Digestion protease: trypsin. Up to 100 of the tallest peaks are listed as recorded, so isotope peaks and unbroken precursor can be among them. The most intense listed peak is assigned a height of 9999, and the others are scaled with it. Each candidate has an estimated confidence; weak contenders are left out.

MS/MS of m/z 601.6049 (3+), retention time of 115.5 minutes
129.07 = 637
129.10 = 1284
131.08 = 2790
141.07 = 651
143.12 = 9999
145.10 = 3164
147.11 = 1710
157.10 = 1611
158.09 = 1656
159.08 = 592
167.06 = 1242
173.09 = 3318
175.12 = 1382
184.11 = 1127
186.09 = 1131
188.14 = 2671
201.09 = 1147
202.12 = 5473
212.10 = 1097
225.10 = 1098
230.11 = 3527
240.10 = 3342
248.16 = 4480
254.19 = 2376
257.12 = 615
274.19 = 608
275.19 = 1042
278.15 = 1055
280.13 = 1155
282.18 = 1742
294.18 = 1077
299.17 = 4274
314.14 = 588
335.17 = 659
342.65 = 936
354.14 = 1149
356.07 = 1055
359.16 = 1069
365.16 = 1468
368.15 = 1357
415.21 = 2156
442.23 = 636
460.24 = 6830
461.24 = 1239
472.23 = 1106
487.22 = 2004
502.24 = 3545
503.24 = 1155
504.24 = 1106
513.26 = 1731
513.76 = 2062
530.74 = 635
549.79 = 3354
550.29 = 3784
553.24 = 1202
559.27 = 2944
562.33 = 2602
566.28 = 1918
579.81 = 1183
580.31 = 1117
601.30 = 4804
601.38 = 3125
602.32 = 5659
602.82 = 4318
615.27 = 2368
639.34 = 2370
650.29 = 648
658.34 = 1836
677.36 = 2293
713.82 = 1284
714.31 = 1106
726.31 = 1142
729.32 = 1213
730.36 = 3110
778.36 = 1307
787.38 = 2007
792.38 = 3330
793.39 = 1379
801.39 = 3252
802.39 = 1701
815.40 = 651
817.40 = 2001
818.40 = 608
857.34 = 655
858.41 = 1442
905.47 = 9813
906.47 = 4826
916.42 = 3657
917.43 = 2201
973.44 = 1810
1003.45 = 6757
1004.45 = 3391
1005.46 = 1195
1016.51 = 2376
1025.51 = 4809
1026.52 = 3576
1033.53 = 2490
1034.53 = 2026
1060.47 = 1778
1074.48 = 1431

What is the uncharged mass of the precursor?
That works out to 1801.793 Da: (m/z − 1.00728) × 3.

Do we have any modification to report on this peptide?
Yes, it bears carbamidomethylation on the N-terminus.

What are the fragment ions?
129.10 (y1-H2O); 131.08 (a1); 147.11 (y1); 159.08 (b1); 202.12 (a2); 212.10 (b2-H2O); 230.11 (b2); 278.15 (y2); 359.16 (b3); 415.21 (y3); 487.22 (b4); 502.24 (y4); 503.24 (y4 M+1); 615.27 (b5); 650.29 (y12-NH3++); 713.82 (y13-H2O++); 714.31 (y13-NH3++); 729.32 (b6); 730.36 (y6); 778.36 (y14-H2O++); 801.39 (y7); 802.39 (y7 M+1); 916.42 (y8); 917.43 (y8 M+1); 1003.45 (y9); 1004.45 (y9 M+1); 1005.46 (y9 M+2); 1074.48 (y10)

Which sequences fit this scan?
{"[+57.0215]-TAEQQNASDAEVSHMK": "probable, 85%"}

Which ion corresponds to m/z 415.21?
m/z 415.21, ion y3, the last 3 residues (HMK), charge 1+.

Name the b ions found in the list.
b1, b2, b3, b4, b5 and b6.

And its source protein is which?
DUF465 domain-containing protein (AA973_05620, A0A024C2Q9, Helicobacter pylori), residues 35 to 50 (shared; other genes: 4).

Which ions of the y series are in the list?
y1, y2, y3, y4, y6, y7, y8, y9 and y10.